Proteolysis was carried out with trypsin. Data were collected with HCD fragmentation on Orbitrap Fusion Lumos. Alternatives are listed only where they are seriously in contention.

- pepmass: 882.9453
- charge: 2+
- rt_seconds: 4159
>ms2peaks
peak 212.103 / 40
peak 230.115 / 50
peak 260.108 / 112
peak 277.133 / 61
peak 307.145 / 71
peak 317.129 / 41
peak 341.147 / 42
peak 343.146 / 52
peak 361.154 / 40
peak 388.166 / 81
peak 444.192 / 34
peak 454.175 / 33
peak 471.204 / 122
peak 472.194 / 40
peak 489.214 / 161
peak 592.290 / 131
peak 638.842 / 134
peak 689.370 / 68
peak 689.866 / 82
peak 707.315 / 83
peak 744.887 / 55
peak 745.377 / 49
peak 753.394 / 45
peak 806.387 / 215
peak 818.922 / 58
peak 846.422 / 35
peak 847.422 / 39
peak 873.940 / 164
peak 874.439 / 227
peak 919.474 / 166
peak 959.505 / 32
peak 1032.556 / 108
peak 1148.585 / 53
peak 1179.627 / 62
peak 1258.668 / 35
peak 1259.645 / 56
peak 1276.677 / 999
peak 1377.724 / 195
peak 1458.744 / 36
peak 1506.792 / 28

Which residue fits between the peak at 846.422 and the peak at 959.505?
The gap comes to 113.083. The residue that fits is leucine or isoleucine (L/I), residue mass 113.084.

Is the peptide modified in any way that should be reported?
Yes, modified as follows: carbamidomethylation on C14.

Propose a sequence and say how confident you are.
AGMQTPFLIVDREC(cam)K
Certainty: 99%

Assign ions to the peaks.
307.145 -> y2; 592.290 -> y4; 707.315 -> y5; 806.387 -> y6; 919.474 -> y7; 1032.556 -> y8; 1179.627 -> y9; 1276.677 -> y10; 638.842 -> y10 2+; 1377.724 -> y11; 689.370 -> y11 2+; 753.394 -> y12 2+; 818.922 -> y13 2+; 847.422 -> y14 2+; 260.108 -> b3; 388.166 -> b4; 489.214 -> b5; 846.422 -> b8; 959.505 -> b9; 1458.744 -> b13; 1258.668 -> y10-H2O; 1259.645 -> y10-NH3; 744.887 -> y12-NH3 2+; 471.204 -> b5-H2O; 873.940 -> precursor-H2O 2+; 874.439 -> precursor-NH3 2+; 212.103 -> int QT-H2O; 230.115 -> int QT; 317.129 -> int GMQ; 343.146 -> int MQT-H2O; 361.154 -> int MQT; 689.866 -> y11 2+ isotope

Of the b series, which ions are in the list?
b3, b4, b5, b8, b9 and b13.